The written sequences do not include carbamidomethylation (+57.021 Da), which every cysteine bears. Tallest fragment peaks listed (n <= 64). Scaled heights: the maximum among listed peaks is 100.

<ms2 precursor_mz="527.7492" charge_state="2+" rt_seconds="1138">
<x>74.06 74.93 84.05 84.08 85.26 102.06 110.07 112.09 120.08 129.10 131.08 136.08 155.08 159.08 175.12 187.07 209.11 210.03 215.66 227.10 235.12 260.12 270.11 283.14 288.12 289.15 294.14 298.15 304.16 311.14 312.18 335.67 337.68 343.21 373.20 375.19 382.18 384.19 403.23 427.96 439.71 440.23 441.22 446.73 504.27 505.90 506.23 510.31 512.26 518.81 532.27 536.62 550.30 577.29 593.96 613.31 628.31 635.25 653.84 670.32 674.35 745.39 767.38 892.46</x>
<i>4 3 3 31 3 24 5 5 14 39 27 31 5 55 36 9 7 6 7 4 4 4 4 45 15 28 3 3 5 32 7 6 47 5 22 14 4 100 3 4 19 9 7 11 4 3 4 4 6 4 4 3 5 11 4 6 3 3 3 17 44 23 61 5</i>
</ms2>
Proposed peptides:
1. TGEPGTAHER | 99%
Molecular formula: C42H67N15O17
Calculated monoisotopic mass: 1053.4839 Da
Matched intensity: 48%
Bonds covered: 8 of 9
Protein match: nucleoside-diphosphate kinase (Esi_0101_0041, D7FGR6)
Protein positions: 80-89
Species: Ectocarpus siliculosus
Identified fragments: y1 = 175.12, y2 = 304.16, y3 = 441.22, y4 = 512.26, y5 = 613.31, y6 = 670.32, y6^2 = 335.67, y7 = 767.38, y7^2 = 384.19, b2 = 159.08, b3 = 288.12, y5-18^2 = 298.15, y7-18^2 = 375.19, y8-18^2 = 439.71, b3-18 = 270.11, a1 = 74.06, a2 = 131.08, a3 = 260.12, int(PG) = 155.08, int(GE) = 187.07, int(AH) = 209.11, int(EP) = 227.10, imm. E-18 = 84.05, imm. E = 102.06, imm. H = 110.07, imm. R-17 = 112.09

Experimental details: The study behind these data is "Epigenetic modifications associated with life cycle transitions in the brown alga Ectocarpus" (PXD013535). The material is from Ectocarpus siliculosus. Experimental condition: strain: Ec32; material: histones from isolated nuclei; extract: acid-extracted histones, SDS-PAGE gel band, protease digest. The digest was prepared with trypsin. The mass spectrometer used was Q Exactive HF-X, with HCD as the fragmentation method.